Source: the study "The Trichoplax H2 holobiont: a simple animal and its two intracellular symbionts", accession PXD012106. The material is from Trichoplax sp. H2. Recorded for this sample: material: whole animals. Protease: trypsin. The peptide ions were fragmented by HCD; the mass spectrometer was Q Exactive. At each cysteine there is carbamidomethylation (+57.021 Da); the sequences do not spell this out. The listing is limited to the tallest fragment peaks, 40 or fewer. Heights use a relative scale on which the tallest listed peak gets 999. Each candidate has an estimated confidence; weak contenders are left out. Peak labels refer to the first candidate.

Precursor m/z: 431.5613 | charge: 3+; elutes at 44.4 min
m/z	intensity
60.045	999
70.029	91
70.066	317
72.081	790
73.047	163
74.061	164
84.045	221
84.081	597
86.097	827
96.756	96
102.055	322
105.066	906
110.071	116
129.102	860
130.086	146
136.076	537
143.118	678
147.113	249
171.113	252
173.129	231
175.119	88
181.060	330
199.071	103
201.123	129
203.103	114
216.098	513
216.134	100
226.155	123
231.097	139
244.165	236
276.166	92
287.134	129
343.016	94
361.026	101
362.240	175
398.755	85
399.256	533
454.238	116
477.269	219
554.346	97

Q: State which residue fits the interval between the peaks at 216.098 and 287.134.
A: The observed gap, 71.036, agrees with the residue mass of alanine (A), 71.037.

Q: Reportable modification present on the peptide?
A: No, nothing to report.

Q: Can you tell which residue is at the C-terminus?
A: Lysine, symbol K.

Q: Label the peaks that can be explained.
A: 147.113: y_1 +K; 74.061: y_1++; 362.240: y_3 +SK; 477.269: y_4 +D; 454.238: y_8++; 216.098: b_2 +SQ; 287.134: b_3 +A; 129.102: y_1-H2O; 130.086: y_1-NH3; 199.071: b_2-NH3; 60.045: a_1; 72.081: imm V; 84.045: imm E-H2O; 84.081: imm K-NH3; 86.097: imm L/I; 102.055: imm E

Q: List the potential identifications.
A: SQAVTESIDSKK [very high]

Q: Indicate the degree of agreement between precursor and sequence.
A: Expected m/z 431.5613; deviation +0.1 ppm.

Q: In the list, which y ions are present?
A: y1, y3, y4 and y8.

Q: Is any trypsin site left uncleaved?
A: missed=1; after K11.